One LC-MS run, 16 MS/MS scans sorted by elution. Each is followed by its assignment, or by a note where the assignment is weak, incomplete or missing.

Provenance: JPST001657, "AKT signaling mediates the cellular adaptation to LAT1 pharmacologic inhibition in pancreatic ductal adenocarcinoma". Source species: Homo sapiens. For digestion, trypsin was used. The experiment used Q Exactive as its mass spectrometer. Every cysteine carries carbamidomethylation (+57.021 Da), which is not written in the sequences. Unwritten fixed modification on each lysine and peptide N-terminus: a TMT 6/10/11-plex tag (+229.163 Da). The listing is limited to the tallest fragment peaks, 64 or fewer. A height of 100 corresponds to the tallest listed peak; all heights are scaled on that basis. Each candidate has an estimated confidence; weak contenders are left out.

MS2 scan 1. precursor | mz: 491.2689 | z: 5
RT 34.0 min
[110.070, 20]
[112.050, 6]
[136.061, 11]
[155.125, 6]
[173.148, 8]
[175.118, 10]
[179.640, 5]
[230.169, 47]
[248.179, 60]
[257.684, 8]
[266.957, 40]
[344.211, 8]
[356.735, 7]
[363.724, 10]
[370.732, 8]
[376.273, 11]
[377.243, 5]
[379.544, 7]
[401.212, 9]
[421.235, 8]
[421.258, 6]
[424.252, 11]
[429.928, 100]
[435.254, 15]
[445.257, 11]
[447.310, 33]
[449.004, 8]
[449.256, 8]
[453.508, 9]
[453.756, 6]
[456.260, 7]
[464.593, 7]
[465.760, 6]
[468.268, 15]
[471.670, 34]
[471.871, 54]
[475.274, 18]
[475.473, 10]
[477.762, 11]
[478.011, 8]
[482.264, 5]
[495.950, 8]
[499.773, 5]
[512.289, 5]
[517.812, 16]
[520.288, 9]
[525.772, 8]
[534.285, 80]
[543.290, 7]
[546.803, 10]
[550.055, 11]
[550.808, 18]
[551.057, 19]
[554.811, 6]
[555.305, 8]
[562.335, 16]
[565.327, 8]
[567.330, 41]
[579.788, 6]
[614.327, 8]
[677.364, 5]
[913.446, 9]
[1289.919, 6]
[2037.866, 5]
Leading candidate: unknown

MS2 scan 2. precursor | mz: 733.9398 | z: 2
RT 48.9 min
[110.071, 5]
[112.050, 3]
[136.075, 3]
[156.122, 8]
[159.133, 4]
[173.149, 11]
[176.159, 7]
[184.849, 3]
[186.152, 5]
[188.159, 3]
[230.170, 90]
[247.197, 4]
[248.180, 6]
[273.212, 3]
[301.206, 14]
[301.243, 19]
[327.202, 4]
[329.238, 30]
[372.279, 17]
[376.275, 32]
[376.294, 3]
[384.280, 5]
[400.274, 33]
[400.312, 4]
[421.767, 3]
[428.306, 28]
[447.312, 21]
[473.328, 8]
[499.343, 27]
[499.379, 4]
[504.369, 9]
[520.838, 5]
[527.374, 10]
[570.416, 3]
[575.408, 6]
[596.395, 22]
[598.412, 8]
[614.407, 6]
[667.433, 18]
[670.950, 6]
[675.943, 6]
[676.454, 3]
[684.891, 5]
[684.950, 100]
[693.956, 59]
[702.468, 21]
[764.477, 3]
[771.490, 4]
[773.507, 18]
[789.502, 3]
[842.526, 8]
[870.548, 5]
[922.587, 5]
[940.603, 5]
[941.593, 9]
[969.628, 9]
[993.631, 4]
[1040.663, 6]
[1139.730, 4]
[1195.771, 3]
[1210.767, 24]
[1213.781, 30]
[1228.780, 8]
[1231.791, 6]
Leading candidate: unidentified

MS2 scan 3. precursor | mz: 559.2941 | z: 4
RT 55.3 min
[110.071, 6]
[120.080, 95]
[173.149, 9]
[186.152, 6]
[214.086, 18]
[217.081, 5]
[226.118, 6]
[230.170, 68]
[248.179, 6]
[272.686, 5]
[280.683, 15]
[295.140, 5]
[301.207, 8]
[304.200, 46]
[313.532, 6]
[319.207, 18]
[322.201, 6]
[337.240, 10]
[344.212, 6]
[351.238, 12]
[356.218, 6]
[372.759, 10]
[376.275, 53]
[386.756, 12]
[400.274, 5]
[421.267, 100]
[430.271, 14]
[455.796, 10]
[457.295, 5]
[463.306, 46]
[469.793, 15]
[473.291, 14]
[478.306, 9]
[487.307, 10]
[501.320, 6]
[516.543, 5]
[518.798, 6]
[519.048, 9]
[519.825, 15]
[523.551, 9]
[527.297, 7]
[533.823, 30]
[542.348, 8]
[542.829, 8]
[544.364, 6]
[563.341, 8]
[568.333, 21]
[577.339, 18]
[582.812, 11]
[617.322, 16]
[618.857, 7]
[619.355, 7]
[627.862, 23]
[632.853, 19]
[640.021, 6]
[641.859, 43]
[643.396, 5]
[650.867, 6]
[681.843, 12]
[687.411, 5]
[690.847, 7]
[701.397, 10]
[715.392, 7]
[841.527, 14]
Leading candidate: NKAS[Phospho]PQSEFM[Oxidation]PSK
Est. probability: 99%
Mass error: +2.3 ppm | Residues the ladder does not order: S4-Q6, S7-E8, F9-M10
Matched peaks: 120.080 is immonium F, 217.081 is internal SE, 226.118 is internal PQ, 230.170 is intact tag, 280.683 is y3^2+, 344.212 is b1, 351.238 is b2^2+, 376.275 is y1, 386.756 is b3^2+, 421.267 is b4-H3PO4^2+, 463.306 is y2, 469.793 is b5-H3PO4^2+, 533.823 is b6-H3PO4^2+, 542.348 is y3-H2O, 577.339 is b7-H3PO4^2+, 582.812 is b6^2+, 617.322 is b7-H2O^2+, 641.859 is b8-H3PO4^2+, 643.396 is y4-CH4SO, 681.843 is b8-H2O^2+, 690.847 is b8^2+, 715.392 is b9-H3PO4^2+, 841.527 is b4-H3PO4

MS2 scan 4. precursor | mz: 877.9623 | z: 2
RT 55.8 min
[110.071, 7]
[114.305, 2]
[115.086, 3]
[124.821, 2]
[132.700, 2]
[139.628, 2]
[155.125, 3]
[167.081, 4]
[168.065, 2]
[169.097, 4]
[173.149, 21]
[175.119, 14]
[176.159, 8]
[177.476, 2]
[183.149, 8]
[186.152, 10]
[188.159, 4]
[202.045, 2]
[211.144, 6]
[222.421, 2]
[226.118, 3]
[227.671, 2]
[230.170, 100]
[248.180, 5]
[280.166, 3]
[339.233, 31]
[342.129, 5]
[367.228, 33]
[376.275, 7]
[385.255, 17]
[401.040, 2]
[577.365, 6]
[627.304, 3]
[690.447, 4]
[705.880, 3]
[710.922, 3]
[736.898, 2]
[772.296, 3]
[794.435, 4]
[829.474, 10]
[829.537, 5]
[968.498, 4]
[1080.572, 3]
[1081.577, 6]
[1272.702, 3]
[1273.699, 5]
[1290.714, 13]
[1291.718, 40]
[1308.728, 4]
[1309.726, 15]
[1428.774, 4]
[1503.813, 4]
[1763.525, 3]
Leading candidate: HPLLSSGGPQS[Phospho]PLR
Est. probability: 60%
Competing matches: HPLLSS[Phospho]GGPQSPLR [15%]; HPLLS[Phospho]SGGPQSPLR [15%]
Too few site-determining ions to place the modification firmly.
Matched peaks for the first candidate: 110.071 is immonium H, 175.119 is y1, 230.170 is intact tag, 339.233 is a1, 367.228 is b1, 385.255 is y3, 577.365 is b3, 690.447 is b4, 1080.572 is y11-H3PO4, 1290.714 is y13-H3PO4

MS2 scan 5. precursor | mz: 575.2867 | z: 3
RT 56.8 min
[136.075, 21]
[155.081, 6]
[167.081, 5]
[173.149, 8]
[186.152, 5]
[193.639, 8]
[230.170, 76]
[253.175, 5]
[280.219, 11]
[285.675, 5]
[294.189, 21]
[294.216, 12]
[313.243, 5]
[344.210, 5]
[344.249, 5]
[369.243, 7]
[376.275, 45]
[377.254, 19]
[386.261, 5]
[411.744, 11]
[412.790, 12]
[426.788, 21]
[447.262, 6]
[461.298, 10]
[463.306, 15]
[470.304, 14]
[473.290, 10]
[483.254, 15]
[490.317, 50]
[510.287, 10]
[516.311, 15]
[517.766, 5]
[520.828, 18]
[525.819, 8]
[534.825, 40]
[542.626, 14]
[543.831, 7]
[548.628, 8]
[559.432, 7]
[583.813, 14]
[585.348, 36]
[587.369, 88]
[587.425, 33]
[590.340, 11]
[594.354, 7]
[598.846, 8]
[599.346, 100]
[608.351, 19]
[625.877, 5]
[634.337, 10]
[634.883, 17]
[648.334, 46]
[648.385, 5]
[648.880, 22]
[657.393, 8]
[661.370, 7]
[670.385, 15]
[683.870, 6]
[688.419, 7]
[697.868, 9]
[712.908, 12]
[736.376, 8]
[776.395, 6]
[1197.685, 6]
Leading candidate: RFPGYDS[Phospho]ESK
Est. probability: 98%
Mass error: -0.1 ppm | Residues the ladder does not order: F2-G4, Y5-D6, S7-E8
Matched peaks: 136.075 is immonium Y, 193.639 is b1^2+, 230.170 is intact tag, 344.210 is b4^2+, 376.275 is y1, 463.306 is y2, 483.254 is b6^2+, 516.311 is b2-NH3, 517.766 is b7-H3PO4^2+, 542.626 is parent-H3PO4^3+, 661.370 is y4-H3PO4, 670.385 is b4-NH3, 776.395 is y5-H3PO4

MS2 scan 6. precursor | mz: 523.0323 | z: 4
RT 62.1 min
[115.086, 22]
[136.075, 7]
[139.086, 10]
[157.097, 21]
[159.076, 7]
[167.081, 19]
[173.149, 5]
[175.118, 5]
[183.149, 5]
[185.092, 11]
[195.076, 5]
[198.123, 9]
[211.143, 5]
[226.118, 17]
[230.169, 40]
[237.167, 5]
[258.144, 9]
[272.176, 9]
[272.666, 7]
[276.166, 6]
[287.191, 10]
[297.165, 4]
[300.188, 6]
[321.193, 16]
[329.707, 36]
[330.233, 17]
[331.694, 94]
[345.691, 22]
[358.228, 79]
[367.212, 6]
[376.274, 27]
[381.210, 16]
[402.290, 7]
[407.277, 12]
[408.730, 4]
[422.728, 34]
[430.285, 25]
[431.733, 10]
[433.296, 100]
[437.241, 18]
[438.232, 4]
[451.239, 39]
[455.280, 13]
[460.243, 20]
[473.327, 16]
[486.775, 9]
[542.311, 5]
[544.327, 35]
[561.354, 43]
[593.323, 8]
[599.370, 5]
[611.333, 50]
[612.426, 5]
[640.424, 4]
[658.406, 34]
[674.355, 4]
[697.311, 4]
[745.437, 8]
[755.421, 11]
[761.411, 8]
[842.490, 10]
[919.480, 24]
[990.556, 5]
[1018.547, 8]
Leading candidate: GAPSS[Phospho]PATGVLPSPQGK
Est. probability: 95%
Mass error: -1.0 ppm | Residues the ladder does not order: S5-L11
Matched peaks: 157.097 is internal GV, 159.076 is internal TG, 167.081 is internal PS-H2O, 183.149 is internal LP-CO, 185.092 is internal PS, 198.123 is internal PQ-CO, 211.143 is internal LP, 226.118 is internal PQ, 230.169 is intact tag, 258.144 is internal TGV, 272.666 is y3-NH3^2+, 287.191 is b1, 321.193 is y4-NH3^2+, 329.707 is y4^2+, 330.233 is a2, 358.228 is b2, 376.274 is y1, 433.296 is y2, 455.280 is b3, 542.311 is b4, 544.327 is y3-NH3, 561.354 is y3, 611.333 is b5-H3PO4, 658.406 is y4, 745.437 is y5, 842.490 is y6

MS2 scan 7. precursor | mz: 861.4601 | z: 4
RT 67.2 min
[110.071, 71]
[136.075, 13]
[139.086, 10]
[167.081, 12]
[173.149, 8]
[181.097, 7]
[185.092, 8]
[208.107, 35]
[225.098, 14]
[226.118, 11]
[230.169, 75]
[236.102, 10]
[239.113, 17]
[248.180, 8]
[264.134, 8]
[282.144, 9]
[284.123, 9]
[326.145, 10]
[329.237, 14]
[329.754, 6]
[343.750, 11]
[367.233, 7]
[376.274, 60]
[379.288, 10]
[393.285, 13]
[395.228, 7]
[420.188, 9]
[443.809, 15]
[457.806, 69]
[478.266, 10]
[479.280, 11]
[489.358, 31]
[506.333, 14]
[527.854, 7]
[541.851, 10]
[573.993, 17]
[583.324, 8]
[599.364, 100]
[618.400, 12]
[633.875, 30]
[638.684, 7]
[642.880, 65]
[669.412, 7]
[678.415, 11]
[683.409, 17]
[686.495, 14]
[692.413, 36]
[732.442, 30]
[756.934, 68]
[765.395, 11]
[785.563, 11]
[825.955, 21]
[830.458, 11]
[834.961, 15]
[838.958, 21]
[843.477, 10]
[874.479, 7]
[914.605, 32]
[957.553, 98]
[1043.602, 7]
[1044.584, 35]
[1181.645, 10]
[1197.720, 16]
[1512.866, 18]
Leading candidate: VKVEPADSVESS[Phospho]PPSITHSPQNELK
Est. probability: 90%
Competing matches: VKVEPADSVES[Phospho]SPPSITHSPQNELK [5%]
Too few site-determining ions to place the modification firmly.
Mass error: +3.2 ppm | Residues the ladder does not order: S11-S12, P13-T17, P20-Q21
Matched peaks for the first candidate: 110.071 is immonium H, 167.081 is internal PS-H2O, 185.092 is internal PS, 225.098 is internal HS, 226.118 is internal PQ, 230.169 is intact tag, 239.113 is internal TH, 264.134 is internal PPS-H2O, 282.144 is internal PPS, 284.123 is internal PAD, 326.145 is internal THS, 329.237 is b1, 343.750 is b2^2+, 376.274 is y1, 393.285 is b3^2+, 395.228 is internal PPSI, 457.806 is b4^2+, 479.280 is y6^2+, 489.358 is y2, 506.333 is b5^2+, 541.851 is b6^2+, 599.364 is b7^2+, 618.400 is y3, 633.875 is b8-H2O^2+, 642.880 is b8^2+, 683.409 is b9-H2O^2+, 686.495 is b2, 692.413 is b9^2+, 732.442 is y4, 756.934 is b10^2+, 785.563 is b3, 834.961 is b12-H3PO4^2+, 838.958 is y13^2+, 843.477 is y5-NH3, 914.605 is b4, 957.553 is y6, 1044.584 is y7, 1181.645 is y8, 1197.720 is b7, 1512.866 is b10

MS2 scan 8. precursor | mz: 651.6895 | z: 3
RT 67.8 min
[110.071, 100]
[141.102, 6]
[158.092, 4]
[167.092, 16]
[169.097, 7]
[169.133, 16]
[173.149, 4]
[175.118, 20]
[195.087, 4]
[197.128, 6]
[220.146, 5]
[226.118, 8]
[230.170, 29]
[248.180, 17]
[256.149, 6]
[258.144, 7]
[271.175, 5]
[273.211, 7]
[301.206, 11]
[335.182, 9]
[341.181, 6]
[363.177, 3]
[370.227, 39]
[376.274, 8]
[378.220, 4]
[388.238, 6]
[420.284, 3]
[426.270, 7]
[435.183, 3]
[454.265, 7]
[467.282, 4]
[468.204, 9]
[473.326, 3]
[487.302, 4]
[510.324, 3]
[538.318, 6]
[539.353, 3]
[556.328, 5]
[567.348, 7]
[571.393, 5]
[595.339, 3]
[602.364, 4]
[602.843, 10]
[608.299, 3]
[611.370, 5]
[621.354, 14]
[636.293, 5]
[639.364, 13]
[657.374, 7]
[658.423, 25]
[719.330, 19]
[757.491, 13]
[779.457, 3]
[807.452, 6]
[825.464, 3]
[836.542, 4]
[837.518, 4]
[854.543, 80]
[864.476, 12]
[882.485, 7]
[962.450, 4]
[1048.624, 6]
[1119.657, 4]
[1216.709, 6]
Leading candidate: AS[Phospho]PATPAGHPVSGLLLR
Est. probability: 99%
Mass error: +1.0 ppm | Residues the ladder does not order: P3-A4, G13-L16
Matched peaks: 110.071 is immonium H, 141.102 is internal PA-CO, 158.092 is y1-NH3, 167.092 is internal GH-CO, 169.097 is internal PA, 169.133 is internal PV-CO, 175.118 is y1, 195.087 is internal GH, 197.128 is internal PV, 226.118 is internal PAG, 230.170 is intact tag, 258.144 is internal SGL, 271.175 is y2-NH3, 273.211 is a1, 301.206 is b1, 341.181 is internal ATPA, 363.177 is internal PAGH, 370.227 is b2-H3PO4, 454.265 is internal PVSGL, 467.282 is b3-H3PO4, 468.204 is b2, 487.302 is y9-H2O^2+, 538.318 is b4-H3PO4, 567.348 is internal PVSGLL, 571.393 is y5, 608.299 is a4, 636.293 is b4, 639.364 is b5-H3PO4, 658.423 is y6, 719.330 is b5-H2O, 757.491 is y7, 807.452 is b7-H3PO4, 837.518 is y8-NH3, 854.543 is y8, 864.476 is b8-H3PO4, 962.450 is b8, 1048.624 is y10, 1119.657 is y11, 1216.709 is y12

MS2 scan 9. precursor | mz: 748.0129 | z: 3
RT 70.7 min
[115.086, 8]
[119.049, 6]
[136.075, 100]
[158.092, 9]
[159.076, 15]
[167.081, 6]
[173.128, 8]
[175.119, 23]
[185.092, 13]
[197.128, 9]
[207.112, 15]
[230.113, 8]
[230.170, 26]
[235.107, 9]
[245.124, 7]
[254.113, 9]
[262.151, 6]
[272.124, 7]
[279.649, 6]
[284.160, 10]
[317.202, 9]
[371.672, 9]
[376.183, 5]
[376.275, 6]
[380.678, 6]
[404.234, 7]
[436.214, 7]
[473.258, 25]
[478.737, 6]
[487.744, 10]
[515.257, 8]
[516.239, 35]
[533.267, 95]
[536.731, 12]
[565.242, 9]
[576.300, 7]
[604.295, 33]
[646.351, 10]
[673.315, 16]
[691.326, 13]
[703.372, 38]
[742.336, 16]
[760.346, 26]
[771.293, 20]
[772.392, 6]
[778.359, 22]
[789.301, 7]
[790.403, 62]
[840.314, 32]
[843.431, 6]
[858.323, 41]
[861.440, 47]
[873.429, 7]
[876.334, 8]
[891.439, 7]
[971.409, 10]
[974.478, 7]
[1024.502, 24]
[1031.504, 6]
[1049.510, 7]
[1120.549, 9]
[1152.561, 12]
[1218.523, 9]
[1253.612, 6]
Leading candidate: SSS[Phospho]MSSLTGAYASGIPSSSR
Est. probability: 95%
Competing matches: SS[Phospho]SMSSLTGAYASGIPSSSR [5%]
Too few site-determining ions to place the modification firmly.
Mass error: -0.8 ppm | Residues the ladder does not order: S3-S5, G9-A10
Matched peaks for the first candidate: 136.075 is immonium Y, 158.092 is y1-NH3, 159.076 is internal TG, 167.081 is internal PS-H2O, 175.119 is y1, 185.092 is internal PS, 207.112 is internal AY-CO, 230.113 is internal TGA, 230.170 is intact tag, 235.107 is internal AY, 245.124 is y2-NH3, 254.113 is internal PSS-H2O, 262.151 is y2, 272.124 is internal PSS, 317.202 is b1, 404.234 is b2, 436.214 is y4, 473.258 is b3-H3PO4, 515.257 is y5-H2O, 516.239 is y5-NH3, 533.267 is y5, 604.295 is b4-H3PO4, 646.351 is y6, 691.326 is b5-H3PO4, 703.372 is y7, 742.336 is parent-NH3^3+, 771.293 is b5-H2O, 772.392 is y8-H2O, 778.359 is b6-H3PO4, 789.301 is b5, 790.403 is y8, 843.431 is y9-H2O, 858.323 is b6-H2O, 861.440 is y9, 876.334 is b6, 891.439 is b7-H3PO4, 971.409 is b7-H2O, 1024.502 is y10, 1049.510 is b9-H3PO4, 1120.549 is b10-H3PO4, 1152.561 is y12, 1218.523 is b10, 1253.612 is y13

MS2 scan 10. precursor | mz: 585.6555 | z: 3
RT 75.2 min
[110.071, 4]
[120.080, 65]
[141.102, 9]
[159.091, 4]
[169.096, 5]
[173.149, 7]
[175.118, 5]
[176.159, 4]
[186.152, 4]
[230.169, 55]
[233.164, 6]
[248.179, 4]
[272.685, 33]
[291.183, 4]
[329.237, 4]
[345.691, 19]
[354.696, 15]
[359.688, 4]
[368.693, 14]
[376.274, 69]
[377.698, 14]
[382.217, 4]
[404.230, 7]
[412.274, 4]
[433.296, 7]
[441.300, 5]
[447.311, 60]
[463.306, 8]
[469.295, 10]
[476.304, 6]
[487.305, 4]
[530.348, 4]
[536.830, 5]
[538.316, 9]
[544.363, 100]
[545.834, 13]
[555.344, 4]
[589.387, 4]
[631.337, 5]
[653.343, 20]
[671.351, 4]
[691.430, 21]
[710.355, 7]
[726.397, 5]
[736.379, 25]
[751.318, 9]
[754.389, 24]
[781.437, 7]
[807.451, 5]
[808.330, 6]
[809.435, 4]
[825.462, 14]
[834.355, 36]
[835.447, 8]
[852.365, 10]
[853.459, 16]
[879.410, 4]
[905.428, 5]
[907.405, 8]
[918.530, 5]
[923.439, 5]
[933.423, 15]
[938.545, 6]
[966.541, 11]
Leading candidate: no confident match

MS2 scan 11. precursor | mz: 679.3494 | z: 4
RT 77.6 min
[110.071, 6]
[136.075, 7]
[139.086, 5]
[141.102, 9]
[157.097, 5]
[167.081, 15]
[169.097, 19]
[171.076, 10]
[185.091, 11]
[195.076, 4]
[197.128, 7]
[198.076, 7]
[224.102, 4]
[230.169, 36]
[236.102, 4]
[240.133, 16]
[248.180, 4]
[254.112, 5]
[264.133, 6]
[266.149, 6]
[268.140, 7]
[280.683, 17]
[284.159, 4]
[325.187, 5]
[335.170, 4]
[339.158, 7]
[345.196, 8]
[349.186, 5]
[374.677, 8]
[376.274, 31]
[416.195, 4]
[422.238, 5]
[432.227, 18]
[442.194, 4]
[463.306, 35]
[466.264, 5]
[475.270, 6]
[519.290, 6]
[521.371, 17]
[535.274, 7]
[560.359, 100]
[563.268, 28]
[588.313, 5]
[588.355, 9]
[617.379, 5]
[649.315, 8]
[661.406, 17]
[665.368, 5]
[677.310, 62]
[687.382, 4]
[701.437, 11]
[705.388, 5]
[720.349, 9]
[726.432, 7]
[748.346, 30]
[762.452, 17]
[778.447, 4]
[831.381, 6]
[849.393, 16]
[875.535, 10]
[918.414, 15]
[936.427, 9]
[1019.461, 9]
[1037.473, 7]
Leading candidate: DSMNATSTPAALS[Phospho]PSVLTTPSK
Est. probability: 80%
Competing matches: DSMNATSTPAALSPS[Phospho]VLTTPSK [15%]
Too few site-determining ions to place the modification firmly.
Matched peaks for the first candidate: 141.102 is internal PA-CO, 157.097 is internal PS-CO, 167.081 is internal PS-H2O, 169.097 is internal PA, 185.091 is internal PS, 230.169 is intact tag, 240.133 is internal PAA, 266.149 is internal PSV-H2O, 280.683 is y3^2+, 284.159 is internal PSV, 345.196 is b1, 376.274 is y1, 432.227 is b2, 463.306 is y2, 535.274 is a3, 560.359 is y3, 563.268 is b3, 649.315 is a4, 661.406 is y4, 677.310 is b4, 720.349 is a5, 748.346 is b5, 762.452 is y5, 831.381 is b6-H2O, 849.393 is b6, 875.535 is y6, 918.414 is b7-H2O, 936.427 is b7, 1019.461 is b8-H2O, 1037.473 is b8

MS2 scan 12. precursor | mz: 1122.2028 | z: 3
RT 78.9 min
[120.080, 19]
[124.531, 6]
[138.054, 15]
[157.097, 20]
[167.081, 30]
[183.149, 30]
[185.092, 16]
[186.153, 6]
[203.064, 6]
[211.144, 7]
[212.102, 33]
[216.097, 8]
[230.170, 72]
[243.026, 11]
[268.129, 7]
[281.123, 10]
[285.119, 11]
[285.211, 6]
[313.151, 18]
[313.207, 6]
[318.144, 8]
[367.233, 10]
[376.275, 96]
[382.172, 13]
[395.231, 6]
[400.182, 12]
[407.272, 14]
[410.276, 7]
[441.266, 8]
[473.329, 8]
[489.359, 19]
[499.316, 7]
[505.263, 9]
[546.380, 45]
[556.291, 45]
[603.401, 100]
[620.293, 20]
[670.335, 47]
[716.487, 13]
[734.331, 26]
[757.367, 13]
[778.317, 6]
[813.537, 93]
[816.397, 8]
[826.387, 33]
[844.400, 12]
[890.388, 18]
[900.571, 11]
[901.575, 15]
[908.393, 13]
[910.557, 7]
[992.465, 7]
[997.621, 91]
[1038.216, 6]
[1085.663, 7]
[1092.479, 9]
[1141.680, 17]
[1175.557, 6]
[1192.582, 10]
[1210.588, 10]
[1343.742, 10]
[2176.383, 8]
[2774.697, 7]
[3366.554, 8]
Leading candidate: no confident match

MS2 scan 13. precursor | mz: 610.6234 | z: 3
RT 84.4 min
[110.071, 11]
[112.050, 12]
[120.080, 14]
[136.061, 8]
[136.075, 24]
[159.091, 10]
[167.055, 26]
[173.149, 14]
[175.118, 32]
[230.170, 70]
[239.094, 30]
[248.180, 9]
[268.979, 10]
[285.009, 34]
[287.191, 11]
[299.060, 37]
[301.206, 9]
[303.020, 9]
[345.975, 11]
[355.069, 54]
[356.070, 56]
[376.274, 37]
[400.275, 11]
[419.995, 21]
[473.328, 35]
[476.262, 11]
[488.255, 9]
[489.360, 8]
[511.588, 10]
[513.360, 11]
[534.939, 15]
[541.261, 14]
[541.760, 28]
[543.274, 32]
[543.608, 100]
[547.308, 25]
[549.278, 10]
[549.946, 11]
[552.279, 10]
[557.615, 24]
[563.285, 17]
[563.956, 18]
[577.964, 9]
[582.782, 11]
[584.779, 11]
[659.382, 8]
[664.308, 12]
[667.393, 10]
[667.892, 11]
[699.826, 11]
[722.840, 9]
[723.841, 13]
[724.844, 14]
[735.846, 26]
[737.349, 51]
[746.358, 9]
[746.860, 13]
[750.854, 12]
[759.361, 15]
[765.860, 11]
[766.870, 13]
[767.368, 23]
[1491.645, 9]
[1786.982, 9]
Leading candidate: not identified

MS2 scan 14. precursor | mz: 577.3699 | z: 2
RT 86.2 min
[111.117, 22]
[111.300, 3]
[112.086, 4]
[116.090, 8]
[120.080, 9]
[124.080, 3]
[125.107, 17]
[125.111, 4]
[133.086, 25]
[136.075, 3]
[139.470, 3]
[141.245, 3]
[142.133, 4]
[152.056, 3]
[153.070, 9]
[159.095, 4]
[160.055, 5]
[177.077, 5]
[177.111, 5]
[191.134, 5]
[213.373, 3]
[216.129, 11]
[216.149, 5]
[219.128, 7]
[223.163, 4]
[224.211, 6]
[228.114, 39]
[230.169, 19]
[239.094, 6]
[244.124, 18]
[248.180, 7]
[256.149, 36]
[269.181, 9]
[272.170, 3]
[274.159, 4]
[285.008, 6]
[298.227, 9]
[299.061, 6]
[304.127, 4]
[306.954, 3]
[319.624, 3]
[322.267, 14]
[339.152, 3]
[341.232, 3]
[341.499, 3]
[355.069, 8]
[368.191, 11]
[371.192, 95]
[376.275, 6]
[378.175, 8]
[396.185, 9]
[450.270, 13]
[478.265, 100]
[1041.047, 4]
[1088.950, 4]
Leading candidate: none found

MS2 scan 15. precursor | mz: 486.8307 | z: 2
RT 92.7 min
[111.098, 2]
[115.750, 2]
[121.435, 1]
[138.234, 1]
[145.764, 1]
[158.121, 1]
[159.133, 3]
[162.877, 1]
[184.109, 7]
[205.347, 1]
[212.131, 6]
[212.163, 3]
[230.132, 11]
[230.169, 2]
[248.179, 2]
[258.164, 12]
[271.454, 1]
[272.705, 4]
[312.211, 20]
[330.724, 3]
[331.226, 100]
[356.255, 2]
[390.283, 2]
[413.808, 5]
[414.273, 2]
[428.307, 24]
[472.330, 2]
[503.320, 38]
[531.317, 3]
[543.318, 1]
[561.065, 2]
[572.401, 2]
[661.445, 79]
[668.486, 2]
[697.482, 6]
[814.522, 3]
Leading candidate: no peptide assigned

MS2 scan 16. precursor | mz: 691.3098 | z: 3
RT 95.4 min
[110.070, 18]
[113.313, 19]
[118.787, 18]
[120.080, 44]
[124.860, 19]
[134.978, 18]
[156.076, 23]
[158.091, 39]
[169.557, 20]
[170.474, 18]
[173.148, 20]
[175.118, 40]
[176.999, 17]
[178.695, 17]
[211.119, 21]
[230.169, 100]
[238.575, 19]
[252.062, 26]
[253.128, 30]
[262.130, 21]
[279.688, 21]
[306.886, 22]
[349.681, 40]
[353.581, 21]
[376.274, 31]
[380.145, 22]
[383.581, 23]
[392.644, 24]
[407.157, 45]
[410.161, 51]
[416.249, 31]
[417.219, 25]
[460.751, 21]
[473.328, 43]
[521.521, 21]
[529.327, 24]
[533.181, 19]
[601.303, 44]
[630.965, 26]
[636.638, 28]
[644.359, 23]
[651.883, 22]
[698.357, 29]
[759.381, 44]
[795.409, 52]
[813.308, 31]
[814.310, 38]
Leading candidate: no reliable match